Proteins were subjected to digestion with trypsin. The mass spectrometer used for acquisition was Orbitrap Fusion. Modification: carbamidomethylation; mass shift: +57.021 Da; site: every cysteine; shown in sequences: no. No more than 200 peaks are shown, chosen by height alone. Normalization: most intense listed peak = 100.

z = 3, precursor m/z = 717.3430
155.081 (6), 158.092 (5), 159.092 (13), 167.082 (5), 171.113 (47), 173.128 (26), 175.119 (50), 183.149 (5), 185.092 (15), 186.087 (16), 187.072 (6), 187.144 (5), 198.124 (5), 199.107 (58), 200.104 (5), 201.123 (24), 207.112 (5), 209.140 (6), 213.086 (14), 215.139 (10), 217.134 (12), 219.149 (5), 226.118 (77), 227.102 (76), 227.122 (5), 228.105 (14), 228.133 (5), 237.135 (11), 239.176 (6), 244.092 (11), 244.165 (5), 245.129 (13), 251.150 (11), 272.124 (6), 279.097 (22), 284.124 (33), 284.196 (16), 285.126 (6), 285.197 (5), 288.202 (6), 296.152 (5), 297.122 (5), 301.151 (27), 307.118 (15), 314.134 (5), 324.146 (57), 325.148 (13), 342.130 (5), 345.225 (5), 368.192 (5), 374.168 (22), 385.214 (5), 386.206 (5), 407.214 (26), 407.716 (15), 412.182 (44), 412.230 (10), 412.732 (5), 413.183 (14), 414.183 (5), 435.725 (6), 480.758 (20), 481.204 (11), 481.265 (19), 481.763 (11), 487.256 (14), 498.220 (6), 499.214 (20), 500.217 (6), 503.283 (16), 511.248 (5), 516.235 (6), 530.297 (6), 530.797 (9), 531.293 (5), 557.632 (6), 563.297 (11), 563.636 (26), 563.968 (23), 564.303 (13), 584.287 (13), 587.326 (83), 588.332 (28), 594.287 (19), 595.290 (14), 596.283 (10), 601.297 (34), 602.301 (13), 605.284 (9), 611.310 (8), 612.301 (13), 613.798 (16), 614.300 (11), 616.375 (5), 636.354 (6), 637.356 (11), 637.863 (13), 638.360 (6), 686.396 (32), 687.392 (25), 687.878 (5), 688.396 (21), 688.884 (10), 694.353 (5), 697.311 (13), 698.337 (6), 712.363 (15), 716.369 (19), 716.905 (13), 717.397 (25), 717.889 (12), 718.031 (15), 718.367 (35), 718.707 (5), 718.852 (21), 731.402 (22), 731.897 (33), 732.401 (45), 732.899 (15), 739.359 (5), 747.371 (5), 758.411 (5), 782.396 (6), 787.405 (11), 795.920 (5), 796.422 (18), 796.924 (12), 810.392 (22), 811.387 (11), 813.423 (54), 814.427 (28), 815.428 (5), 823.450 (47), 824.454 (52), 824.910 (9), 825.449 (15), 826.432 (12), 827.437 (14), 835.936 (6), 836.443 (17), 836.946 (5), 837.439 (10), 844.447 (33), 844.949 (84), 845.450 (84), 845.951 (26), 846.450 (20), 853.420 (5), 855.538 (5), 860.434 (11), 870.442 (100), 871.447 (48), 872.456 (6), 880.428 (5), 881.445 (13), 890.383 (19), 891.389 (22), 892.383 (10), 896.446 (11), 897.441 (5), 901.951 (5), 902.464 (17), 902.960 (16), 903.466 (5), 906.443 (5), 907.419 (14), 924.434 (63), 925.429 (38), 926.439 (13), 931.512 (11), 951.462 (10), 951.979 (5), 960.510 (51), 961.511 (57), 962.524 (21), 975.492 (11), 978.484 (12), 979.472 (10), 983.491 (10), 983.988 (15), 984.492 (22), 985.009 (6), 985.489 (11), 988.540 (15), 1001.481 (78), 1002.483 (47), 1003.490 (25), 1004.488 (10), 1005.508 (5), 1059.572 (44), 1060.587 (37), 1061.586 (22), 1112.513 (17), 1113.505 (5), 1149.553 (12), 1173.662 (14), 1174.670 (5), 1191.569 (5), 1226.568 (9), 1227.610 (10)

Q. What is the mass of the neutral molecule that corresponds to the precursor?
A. The expression (m/z − 1.00728) × 3 evaluates to 2149.007 Da.

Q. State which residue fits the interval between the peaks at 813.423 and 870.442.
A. The spacing comes out at 57.019. That corresponds to glycine (G), residue mass 57.021.

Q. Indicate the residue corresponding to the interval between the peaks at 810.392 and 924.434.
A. They sit 114.042 apart, and that matches asparagine (N) (residue mass 114.043).

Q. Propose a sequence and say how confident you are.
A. WHPFELNPQMGPEGQNLR
Estimated probability: 99%
Runners-up: none in contention

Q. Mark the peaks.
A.
  175.119 y1
  288.202 y2
  587.326 y5
  813.423 y7
  407.214 y7^2
  870.442 y8
  435.725 y8^2
  1001.481 y9
  613.798 y11^2
  324.146 b2
  697.311 b5
  810.392 b6
  924.434 b7
  511.248 b8^2
  1149.553 b9
  158.092 y1-17
  853.420 y8-17
  1112.513 y10-17
  605.284 y11-17^2
  296.152 a2
  782.396 a6
  896.446 a7
  284.124 int. GPE
  374.168 int. PFE
  412.182 int. PEGQ
  414.183 int. PQMG
  487.256 int. PFEL
  601.297 int. PFELN
  159.092 immonium W
  285.126 int. GPE 13C
  325.148 b2 13C
  407.716 y7^2 13C
  413.183 int. PEGQ 13C
  588.332 y5 13C
  602.301 int. PFELN 13C
  614.300 y11^2 13C
  814.427 y7 13C
  815.428 y7 13C2
  871.447 y8 13C
  872.456 y8 13C2
  897.441 a7 13C
  1002.483 y9 13C
  1003.490 y9 13C2
  1004.488 y9 13C3

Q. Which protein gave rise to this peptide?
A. Thioredoxin domain protein, DsbA family (SPO1390, Q5LTM3, Ruegeria pomeroyi), residues 45 to 62.